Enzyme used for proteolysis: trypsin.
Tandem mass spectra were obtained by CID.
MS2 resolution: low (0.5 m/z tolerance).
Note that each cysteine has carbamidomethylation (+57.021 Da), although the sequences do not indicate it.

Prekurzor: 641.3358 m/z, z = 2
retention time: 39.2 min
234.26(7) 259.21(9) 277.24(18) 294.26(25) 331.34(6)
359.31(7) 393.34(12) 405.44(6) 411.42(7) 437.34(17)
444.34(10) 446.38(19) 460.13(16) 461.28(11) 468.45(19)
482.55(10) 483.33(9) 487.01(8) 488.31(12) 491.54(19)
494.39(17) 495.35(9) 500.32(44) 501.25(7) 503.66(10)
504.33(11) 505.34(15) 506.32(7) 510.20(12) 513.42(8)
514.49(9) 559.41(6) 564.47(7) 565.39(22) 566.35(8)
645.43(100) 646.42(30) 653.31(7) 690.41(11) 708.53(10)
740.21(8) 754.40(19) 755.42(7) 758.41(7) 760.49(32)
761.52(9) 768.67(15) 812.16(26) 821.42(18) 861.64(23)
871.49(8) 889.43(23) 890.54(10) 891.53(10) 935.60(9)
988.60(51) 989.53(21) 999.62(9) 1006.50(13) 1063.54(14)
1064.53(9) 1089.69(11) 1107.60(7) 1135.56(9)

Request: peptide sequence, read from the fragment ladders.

The precursor m/z of 641.3358 at charge 2+ translates to a neutral mass of 1280.657 Da.

y series read C-terminus first; origin at water plus a proton (19.018):
y(n) 461.28: +442.26 = unidentified residues
y(n) 645.43: +184.15 = a gap, perhaps A + L/I, or P + S
y(n) 760.49: +115.06 = D
y(n) 889.43: +128.94 = E
y(n) 988.60: +99.17 = V
From: last y ion; to: whole peptide (MH+); difference: 293.06 = a gap, perhaps H + R

b-ion series, N-terminus onward, starting at 1.007 (a proton):
b2 294.26: +293.25 = a gap, perhaps H + R
b3 393.34: +99.08 = V
b(n) 708.53: +315.19 = a gap, perhaps E + W
b(n) 821.42: +112.89 = L/I
b(n) 935.60: +114.18 = N
b(n) 1006.50: +70.90 = A
b(n) 1107.60: +101.10 = T
MH+ minus water minus the last b ion: 156.05 = R

From b 708.53, y 645.43 and the neutral mass: 71.29 = A

So far the sequence reads (293.25 Da)VEDALNATR, with masses in place of the unread parts. L is written for L/I.

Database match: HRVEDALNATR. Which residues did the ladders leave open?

HR accounts for the 293.25 gap (calc. 293.160).
Whole peptide: calculated 1280.659 Da, measured 1280.657.

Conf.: 99%
Annotated peaks: 259.21 (y2-NH3), 277.24 (b2-NH3), 294.26 (b2), 393.34 (b3), 411.42 (b7 2+), 461.28 (y4), 468.45 (b8 2+), 494.39 (a4), 504.33 (b4-H2O), 505.34 (b4-NH3), 645.43 (y6), 646.42 (y6 isotope), 690.41 (b6-H2O), 708.53 (b6), 760.49 (y7), 761.52 (y7 isotope), 821.42 (b7), 871.49 (y8-H2O), 889.43 (y8), 890.54 (y8 isotope), 935.60 (b8), 988.60 (y9), 1006.50 (b9), 1089.69 (b10-H2O), 1107.60 (b10)